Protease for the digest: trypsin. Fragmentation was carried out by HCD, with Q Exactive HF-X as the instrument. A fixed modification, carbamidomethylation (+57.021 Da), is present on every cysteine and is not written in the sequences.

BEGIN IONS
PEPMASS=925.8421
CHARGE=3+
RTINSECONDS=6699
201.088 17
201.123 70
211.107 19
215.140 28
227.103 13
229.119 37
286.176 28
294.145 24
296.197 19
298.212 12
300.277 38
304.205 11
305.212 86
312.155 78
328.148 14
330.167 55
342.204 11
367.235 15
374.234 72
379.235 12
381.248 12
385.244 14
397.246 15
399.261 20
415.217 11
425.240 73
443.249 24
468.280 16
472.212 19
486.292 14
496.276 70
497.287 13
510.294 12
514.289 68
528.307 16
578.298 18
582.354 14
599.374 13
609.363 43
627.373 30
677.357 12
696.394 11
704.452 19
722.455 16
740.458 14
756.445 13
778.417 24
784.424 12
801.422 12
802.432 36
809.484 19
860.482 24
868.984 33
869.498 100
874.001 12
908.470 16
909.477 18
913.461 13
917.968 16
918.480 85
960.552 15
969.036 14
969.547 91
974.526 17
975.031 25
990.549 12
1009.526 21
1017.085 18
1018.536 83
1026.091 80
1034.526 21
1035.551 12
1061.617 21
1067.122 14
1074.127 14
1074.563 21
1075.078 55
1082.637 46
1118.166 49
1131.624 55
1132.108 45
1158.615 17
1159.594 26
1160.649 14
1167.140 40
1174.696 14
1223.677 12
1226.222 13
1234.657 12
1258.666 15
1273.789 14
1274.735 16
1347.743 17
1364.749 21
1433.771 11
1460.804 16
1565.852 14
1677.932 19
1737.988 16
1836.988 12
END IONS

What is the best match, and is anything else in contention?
{"EVTLALLSLPETHLVTQQPTK[+4.0251]S[+79.9663]PGK[+4.0251]": 0.99}

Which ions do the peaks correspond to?
y3 +PGK[+4.0251] (305.212), y4 +S[+79.9663] (472.212), y7 +PTK[+4.0251] (802.432), y10 +TQQ (1159.594), y11 +V (1258.666), y16^2 (918.480), y17^2 +L (975.031), y18^2 +S (1018.536), y19^2 +L (1075.078), y20^2 +L (1131.624), y21^2 +A (1167.140), y22^2 +L (1223.677), b2 +EV (229.119), b3 +T (330.167), b4 +L (443.249), b5 +A (514.289), b6 +L (627.373), b7 +L (740.458), y4-H3PO4 (374.234), y6-H3PO4^2 (304.205), y7-H3PO4 (704.452), y7-H2O (784.424), y8-NH3 (913.461), y10-H3PO4 (1061.617), y14-H3PO4^2 (756.445), y16-H3PO4 (1737.988), y16-H3PO4^2 (869.498), y16-H2O^2 (909.477), y18-H3PO4^2 (969.547), y18-H2O^2 (1009.526), y19-H3PO4^2 (1026.091), y20-H3PO4^2 (1082.637), y21-NH3^2 (1158.615), y22-H3PO4^2 (1174.696), b2-H2O (211.107), b3-H2O (312.155), b4-H2O (425.240), b5-H2O (496.276), b6-H2O (609.363), b8-H2O (809.484), a2 (201.123), a5 (486.292), a6 (599.374), internal-TL (215.140), internal-PE (227.103), internal-TLA (286.176), internal-LAL (298.212), internal-PET (328.148), internal-VTLA (385.244), internal-TLAL (399.261), internal-PETHL (578.298)

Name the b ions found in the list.
b2, b3, b4, b5, b6 and b7.

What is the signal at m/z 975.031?
The ion observed at m/z 975.031 is y17^2. It represents the last 17 residues (LPETHLVTQQPTKSPGK), charge 2+.

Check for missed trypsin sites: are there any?
None.